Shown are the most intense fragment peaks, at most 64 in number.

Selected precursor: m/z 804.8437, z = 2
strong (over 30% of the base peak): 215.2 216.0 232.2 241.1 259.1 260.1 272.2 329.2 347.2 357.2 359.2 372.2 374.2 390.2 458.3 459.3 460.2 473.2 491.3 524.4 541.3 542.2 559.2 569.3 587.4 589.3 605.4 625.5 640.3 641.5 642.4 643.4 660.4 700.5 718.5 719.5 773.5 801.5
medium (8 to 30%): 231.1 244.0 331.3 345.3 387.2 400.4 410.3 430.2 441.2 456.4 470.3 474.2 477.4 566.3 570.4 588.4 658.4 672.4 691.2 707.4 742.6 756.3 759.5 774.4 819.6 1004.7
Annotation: {"y2": 232.2, "y3": 347.2, "y5": 491.3, "b2": 259.1, "b3": 390.2, "b4": 477.4, "b6": 718.5, "b7": 819.6, "y4-NH3": 387.2, "b2-H2O": 241.1, "b3-H2O": 372.2, "b4-H2O": 459.3, "b6-H2O": 700.5, "a2": 231.1, "y6 or b5": 605.4, "y10 or b9": 1004.7, "b6 isotope": 719.5}
First choice: EEMSQLTGQNSGDVN, 0.99
Elemental formula: C62H101N19O29S
Theoretical neutral mass: 1607.6733 Da
Mass error: -0.3 ppm
Backbone bonds with an ion: 8 of 14
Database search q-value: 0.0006
Cleavage: one end was not made by the enzyme
Order taken from the database: Q5-L6, G8-N10, S11-G12, V14-N15

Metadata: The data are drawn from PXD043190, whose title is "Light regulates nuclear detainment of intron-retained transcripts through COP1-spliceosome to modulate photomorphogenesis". Source organism: Arabidopsis thaliana. Experimental condition: genotype: DCS4 overexpression (Flag tag); treatment: immunoprecipitation bait DCS4 (Flag tag). The proteins had been digested by trypsin. Instrument and fragmentation method: Orbitrap Fusion, HCD. Fragments were measured at unit resolution, so match them within 0.5 m/z.